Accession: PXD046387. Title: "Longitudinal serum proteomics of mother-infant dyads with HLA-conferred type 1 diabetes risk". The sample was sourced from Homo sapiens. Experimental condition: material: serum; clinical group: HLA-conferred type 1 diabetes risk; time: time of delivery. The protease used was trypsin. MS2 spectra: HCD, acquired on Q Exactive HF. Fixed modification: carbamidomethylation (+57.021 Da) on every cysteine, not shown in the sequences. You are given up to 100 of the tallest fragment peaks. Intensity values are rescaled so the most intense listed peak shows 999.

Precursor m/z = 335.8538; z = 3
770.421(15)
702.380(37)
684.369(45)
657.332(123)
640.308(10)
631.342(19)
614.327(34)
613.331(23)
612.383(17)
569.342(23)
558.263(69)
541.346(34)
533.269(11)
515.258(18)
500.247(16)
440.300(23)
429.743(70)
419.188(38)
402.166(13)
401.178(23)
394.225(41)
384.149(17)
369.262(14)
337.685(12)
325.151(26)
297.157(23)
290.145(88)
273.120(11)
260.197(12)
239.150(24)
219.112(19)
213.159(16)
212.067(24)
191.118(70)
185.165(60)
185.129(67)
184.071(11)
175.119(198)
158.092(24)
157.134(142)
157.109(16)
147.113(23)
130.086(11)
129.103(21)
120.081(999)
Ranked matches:
  FALVREDR	near certain
Mods: none
Chemical formula: C44H72N14O13
Monoisotopic mass: 1004.5403 Da
Mass error: -0.8 ppm
Backbone bonds with an ion: 6 of 7
Source protein: Alpha-1B-glycoprotein (A1BG, P04217)
Residues: 334-341
Taxon: Homo sapiens
Peaks accounted for:
120.08,imm F
157.11,y1-H2O+
157.13,internal AL-CO
158.09,y1-NH3+
175.12,y1+
185.13,internal AL
185.17,internal LV-CO
191.12,a2+
213.16,internal LV
219.11,b2+
273.12,y2-NH3+
290.15,y2+
337.69,y5++
369.26,internal LVR
394.23,y6++
401.18,y3-H2O+
402.17,y3-NH3+
419.19,y3+
429.74,y7++
440.30,internal ALVR
500.25,internal VRED
558.26,y4-NH3+
657.33,y5-NH3+
770.42,y6-NH3+